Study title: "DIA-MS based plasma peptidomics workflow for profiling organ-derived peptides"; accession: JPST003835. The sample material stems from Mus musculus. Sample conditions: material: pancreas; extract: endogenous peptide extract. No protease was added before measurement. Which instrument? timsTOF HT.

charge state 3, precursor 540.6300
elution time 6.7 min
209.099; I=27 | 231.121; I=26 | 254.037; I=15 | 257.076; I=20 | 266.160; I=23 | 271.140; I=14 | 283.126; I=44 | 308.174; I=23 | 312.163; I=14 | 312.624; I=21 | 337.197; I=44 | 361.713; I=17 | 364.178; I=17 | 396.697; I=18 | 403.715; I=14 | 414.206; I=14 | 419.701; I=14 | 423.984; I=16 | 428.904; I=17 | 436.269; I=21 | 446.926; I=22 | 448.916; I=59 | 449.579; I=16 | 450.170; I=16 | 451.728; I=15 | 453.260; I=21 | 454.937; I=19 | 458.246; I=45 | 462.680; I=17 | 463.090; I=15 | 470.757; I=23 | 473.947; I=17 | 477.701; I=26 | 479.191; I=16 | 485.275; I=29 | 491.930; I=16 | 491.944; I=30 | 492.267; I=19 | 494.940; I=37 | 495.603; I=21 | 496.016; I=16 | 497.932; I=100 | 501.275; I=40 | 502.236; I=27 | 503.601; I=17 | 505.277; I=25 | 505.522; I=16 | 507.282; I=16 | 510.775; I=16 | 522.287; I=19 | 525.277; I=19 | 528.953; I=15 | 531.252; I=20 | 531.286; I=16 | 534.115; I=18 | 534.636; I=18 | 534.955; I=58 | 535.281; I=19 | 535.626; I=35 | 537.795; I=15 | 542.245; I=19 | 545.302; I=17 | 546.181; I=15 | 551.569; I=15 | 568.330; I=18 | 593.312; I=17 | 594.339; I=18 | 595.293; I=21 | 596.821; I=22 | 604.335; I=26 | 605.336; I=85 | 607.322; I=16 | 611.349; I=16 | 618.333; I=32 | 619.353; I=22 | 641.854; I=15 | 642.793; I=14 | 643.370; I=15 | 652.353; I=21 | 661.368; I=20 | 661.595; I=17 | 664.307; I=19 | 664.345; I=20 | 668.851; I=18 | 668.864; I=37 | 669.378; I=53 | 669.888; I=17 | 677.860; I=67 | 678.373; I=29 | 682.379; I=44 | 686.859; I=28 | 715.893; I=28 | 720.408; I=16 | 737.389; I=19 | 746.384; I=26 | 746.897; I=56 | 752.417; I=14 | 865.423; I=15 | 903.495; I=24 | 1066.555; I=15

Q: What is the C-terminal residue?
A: T, threonine.

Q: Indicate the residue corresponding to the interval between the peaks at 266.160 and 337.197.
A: The distance between the peaks is 71.037, which fits the residue mass of alanine (A), 71.037.

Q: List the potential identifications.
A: {"KHAVSEGTKAVTKYT": "99%"}

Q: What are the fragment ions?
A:
- 283.126: y2
- 611.349: y5
- 682.379: y6
- 677.860: y13(2+)
- 746.384: y14(2+)
- 497.932: y14(3+)
- 266.160: b2
- 337.197: b3
- 436.269: b4
- 652.353: b6
- 505.277: b10(2+)
- 605.336: b12(2+)
- 669.378: b13(2+)
- 668.864: y13-18(2+)
- 737.389: y14-18(2+)
- 396.697: b8-18(2+)
- 596.821: b12-17(2+)
- 534.636: parent-18(3+)
- 534.955: parent-17(3+)
- 308.174: internal-HAV